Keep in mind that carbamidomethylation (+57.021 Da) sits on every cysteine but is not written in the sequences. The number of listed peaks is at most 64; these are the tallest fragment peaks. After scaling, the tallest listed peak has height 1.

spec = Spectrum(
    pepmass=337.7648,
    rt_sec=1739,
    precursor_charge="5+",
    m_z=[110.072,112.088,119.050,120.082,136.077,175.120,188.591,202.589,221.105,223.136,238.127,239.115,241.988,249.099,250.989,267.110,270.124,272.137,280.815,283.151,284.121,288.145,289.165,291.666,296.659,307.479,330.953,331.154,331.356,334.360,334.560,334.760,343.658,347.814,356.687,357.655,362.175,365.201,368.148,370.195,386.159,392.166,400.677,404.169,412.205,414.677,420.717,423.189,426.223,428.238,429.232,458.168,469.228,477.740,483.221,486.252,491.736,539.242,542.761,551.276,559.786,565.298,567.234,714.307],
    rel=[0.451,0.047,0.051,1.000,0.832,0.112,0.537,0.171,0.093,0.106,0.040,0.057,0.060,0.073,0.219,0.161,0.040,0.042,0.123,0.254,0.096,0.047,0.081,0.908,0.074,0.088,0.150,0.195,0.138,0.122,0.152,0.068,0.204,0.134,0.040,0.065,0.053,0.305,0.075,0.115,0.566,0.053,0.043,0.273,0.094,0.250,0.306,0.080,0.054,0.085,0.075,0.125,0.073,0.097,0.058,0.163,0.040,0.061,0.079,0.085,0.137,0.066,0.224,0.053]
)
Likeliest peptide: HEHYFNQFHRRN
Probability correct: 0.99
Alternatives: -
PTMs: none | Chemical formula: C75H101N27O19 | Calculated mass: 1683.7767 Da | Intensity explained: 70% | Protein match: Calreticulin-3 (CALR3, Q96L12) | Residues: 371-382 | Taxon: Homo sapiens | Neutral mass: 1683.788 Da
Ions assigned:
110.072 → imm H
112.088 → imm R-NH3
120.082 → imm F
136.077 → imm Y
202.589 → b3(2+)
223.136 → y3(2+)
239.115 → a2
249.099 → b2-H2O
267.110 → b2
272.137 → y2-NH3
283.151 → y4-NH3(2+)
284.121 → b4(2+)
289.165 → y2
291.666 → y4(2+)
334.360 → p-NH3(5+)
334.560 → p-NH3(5+)+i
334.760 → p-NH3(5+)+2i
356.687 → y5-NH3(2+)
357.655 → b5(2+)
365.201 → y5(2+)
386.159 → b3-H2O
404.169 → b3
414.677 → b6(2+)
420.717 → y6-NH3(2+)
428.238 → y3-NH3
429.232 → y6(2+)
477.740 → y7-NH3(2+)
486.252 → y7(2+)
539.242 → a4
551.276 → y8-NH3(2+)
559.786 → y8(2+)
565.298 → y4-NH3
567.234 → b4
714.307 → b5

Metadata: Source organism: Homo sapiens. The fragmentation method was HCD.